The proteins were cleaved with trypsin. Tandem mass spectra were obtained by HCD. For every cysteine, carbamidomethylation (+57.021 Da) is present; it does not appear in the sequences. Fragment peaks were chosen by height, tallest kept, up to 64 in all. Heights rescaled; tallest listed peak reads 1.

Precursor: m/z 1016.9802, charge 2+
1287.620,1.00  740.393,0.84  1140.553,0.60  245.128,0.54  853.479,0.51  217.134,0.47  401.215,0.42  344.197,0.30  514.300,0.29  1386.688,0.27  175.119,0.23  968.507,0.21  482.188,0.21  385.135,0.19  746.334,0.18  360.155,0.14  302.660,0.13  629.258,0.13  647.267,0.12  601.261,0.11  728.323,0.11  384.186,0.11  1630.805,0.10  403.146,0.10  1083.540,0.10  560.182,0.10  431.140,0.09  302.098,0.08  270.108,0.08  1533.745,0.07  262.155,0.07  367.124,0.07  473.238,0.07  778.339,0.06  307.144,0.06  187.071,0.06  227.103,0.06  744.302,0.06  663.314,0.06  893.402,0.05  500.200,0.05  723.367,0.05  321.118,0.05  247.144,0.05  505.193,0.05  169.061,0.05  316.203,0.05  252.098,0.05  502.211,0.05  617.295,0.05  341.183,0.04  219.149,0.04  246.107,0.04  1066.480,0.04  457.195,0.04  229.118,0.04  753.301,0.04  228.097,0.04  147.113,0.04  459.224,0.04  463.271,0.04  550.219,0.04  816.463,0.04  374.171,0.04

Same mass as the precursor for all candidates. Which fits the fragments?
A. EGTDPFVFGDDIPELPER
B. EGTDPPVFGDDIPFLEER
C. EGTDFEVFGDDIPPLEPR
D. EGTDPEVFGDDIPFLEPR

Answer: A
Matches among the b and y ions: 18 for A, 6 for B, 8 for C and 9 for D.

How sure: 99%
Labelled peaks: {"169.061": "b2-H2O", "175.119": "y1", "187.071": "b2", "217.134": "internal-PF-CO", "219.149": "internal-FV-CO", "227.103": "internal-PE", "229.118": "internal-DI", "245.128": "internal-PF", "247.144": "internal-FV", "270.108": "b3-H2O", "344.197": "internal-PFV", "360.155": "internal-DPF", "384.186": "y3-NH3", "385.135": "b4-H2O", "401.215": "y3", "403.146": "b4", "459.224": "internal-DPFV", "482.188": "b5-H2O", "500.200": "b5", "514.300": "y4", "629.258": "b6-H2O", "647.267": "b6", "663.314": "internal-PFVFGD", "723.367": "y6-NH3", "728.323": "b7-H2O", "740.393": "y6", "746.334": "b7", "853.479": "y7", "893.402": "b8", "968.507": "y8", "1083.540": "y9", "1140.553": "y10", "1287.620": "y11", "1386.688": "y12", "1533.745": "y13", "1630.805": "y14"}